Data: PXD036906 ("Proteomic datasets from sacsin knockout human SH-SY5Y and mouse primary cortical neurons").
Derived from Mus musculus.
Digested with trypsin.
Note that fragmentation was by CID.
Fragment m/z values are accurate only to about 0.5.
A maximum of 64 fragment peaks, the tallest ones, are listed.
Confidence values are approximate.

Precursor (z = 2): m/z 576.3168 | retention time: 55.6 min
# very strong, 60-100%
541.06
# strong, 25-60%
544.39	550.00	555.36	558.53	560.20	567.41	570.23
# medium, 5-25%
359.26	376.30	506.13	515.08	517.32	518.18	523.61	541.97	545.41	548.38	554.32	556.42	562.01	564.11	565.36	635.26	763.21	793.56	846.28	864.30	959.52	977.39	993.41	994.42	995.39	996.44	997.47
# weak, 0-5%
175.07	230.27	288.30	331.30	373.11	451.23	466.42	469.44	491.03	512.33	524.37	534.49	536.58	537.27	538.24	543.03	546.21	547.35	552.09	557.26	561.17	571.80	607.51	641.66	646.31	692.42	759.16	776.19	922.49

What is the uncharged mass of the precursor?
1150.619 Da. Working: subtract the proton mass 1.00728 from the m/z, then multiply by 2.

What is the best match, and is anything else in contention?
[TMT6plex]-EFEGATLR
How sure: 0.99

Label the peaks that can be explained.
175.07: y1; 288.30: y2; 517.32: y5; 646.31: y6; 793.56: y7; 359.26: b1; 506.13: b2; 635.26: b3; 692.42: b4; 763.21: b5; 864.30: b6; 977.39: b7; 846.28: b6-H2O; 959.52: b7-H2O; 567.41: precursor-H2O++; 518.18: y5 isotope

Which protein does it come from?
Amyloid beta precursor protein binding family B member 2 (Apbb2, Q9DBR4), residues 383 to 390.